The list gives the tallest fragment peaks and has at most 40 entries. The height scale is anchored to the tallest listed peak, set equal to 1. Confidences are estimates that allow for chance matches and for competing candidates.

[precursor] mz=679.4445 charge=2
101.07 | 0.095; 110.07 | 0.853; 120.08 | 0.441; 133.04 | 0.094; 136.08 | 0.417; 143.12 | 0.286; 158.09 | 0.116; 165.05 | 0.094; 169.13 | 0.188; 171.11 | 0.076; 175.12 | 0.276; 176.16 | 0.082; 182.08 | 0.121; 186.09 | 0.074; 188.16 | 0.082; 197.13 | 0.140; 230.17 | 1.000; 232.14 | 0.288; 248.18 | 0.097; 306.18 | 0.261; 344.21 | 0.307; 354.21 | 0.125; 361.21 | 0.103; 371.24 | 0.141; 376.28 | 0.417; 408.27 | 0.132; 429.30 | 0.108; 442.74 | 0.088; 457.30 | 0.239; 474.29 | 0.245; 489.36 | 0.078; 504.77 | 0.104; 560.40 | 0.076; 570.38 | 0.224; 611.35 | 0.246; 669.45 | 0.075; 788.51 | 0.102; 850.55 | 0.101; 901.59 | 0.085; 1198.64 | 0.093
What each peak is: 230.17: tag ion, 344.21: b1, 376.28: y1, 429.30: a2, 457.30: b2, 489.36: y2, 560.40: y3, 570.38: b3, 669.45: b4, 788.51: y5, 901.59: y6
Matches:
1. [TMT6plex]-NIIVEALK[TMT6plex] (0.99)
PTMs: a TMT 6/10/11-plex tag on the N-terminus and a TMT 6/10/11-plex tag on K8; Theoretical neutral mass: 1356.8746 Da; Mass error: -0.1 ppm; Explained intensity: 33%; Bond coverage: 7 of 7; Cleavage: one end was not made by the enzyme

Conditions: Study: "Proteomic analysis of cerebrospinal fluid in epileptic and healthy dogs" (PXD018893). Material from Canis lupus familiaris was analysed. Sample conditions: material: cerebrospinal fluid. Digestion of the proteins employed trypsin. The instrument in this experiment was Q Exactive Plus.